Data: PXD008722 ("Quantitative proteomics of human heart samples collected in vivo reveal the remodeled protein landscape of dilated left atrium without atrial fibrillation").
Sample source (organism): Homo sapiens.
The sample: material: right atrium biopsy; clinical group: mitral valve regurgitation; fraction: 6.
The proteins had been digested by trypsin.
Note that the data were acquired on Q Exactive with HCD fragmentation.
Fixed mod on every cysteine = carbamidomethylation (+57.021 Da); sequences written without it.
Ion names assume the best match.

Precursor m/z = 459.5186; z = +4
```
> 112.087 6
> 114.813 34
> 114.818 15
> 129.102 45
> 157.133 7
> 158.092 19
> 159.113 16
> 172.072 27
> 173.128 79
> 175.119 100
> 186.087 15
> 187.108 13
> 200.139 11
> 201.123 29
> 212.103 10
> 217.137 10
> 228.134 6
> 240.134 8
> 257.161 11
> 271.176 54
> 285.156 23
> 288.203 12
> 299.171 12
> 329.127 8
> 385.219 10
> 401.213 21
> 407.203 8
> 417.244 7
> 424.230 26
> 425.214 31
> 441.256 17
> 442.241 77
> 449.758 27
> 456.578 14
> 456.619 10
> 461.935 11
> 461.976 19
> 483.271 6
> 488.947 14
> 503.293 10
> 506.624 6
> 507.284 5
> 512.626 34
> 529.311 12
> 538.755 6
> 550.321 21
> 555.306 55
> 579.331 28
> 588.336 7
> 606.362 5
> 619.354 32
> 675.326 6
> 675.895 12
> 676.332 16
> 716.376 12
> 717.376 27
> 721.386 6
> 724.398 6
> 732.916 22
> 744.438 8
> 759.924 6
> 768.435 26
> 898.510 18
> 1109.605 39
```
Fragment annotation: [(175.119, "y1 +R"), (401.213, "y3 +PE"), (529.311, "y4 +K"), (744.438, "y6 +SK"), (898.510, "y8 +PG"), (449.758, "y8 2+"), (1109.605, "y10 +PN"), (555.306, "y10 2+"), (619.354, "y11 2+ +K"), (675.895, "y12 2+ +L"), (732.916, "y13 2+ +N"), (488.947, "y13 3+"), (768.435, "y14 2+ +A"), (512.626, "y14 3+"), (550.321, "y15 3+ +L"), (579.331, "y16 3+ +S"), (187.108, "b2 +VS"), (158.092, "y1-NH3"), (724.398, "y13-NH3 2+"), (759.924, "y14-NH3 2+"), (159.113, "a2"), (173.128, "int(SL-CO)"), (186.087, "int(AN)"), (200.139, "int(NL-CO)"), (201.123, "int(SL)"), (212.103, "int(PN)"), (228.134, "int(NL)"), (299.171, "int(LAN)"), (112.087, "R-NH3 immonium")]
Peptide: VSLANLKPNPGSKKPER
Confidence: firm, 99%
Competing matches: n/a
Mods: none; Monoisotopic mass: 1834.0425 Da; Bonds covered: 12 of 16; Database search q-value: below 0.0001; Species: Homo sapiens; Observed mass: 1834.045 Da; Residues whose order the peaks leave open: P8-N9, P10-G11, S12-K13, P15-E16